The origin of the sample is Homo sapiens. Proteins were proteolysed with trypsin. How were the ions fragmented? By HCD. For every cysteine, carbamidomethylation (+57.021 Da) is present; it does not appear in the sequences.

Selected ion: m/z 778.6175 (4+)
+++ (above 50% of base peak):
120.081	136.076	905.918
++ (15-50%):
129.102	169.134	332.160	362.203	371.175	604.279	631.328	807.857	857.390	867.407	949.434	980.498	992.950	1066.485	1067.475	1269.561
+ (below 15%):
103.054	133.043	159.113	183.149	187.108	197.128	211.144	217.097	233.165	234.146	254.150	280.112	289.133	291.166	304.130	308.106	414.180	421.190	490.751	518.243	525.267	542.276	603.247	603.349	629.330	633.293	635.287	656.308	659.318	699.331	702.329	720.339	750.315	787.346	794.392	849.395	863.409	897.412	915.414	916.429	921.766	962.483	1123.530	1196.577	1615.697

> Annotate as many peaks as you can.
234.146 y2, 291.166 y3, 362.203 y4, 525.267 y5, 656.308 y6, 787.346 y7, 915.414 y8, 1269.561 y11, 635.287 y11^2, 699.331 y12^2, 807.857 y14^2, 857.390 y15^2, 905.918 y16^2, 604.279 y16^3, 949.434 y17^2, 633.293 y17^3, 992.950 y18^2, 1066.485 y19^2, 187.108 b2, 720.339 b6, 867.407 b7, 980.498 b8, 129.102 y1-H2O, 332.160 b3-H2O, 702.329 b6-H2O, 849.395 b7-H2O, 962.483 b8-H2O, 159.113 a2, 169.134 int PV-CO, 183.149 int PL-CO, 197.128 int PV, 211.144 int PL, 254.150 int PVG, 280.112 int CF-CO, 289.133 int CK, 308.106 int CF, 371.175 int PLC, 414.180 int PVGC, 421.190 int LCF, 518.243 int PLCF, 542.276 int PVGCK, 631.328 int PLCFI, 120.081 imm. F, 133.043 imm. C(cam), 136.076 imm. Y

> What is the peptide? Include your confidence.
1. VSYPLCFIFSSPVGCKPEQQMMYAGSK	0.99

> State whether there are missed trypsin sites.
The peptide contains none.

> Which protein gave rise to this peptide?
Glia maturation factor beta (GMFB, P60983), residues 82 to 108 (other genes whose proteins hold it: 1).

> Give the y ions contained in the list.
y2, y3, y4, y5, y6, y7, y8, y11, y12, y14, y15, y16, y17, y18 and y19.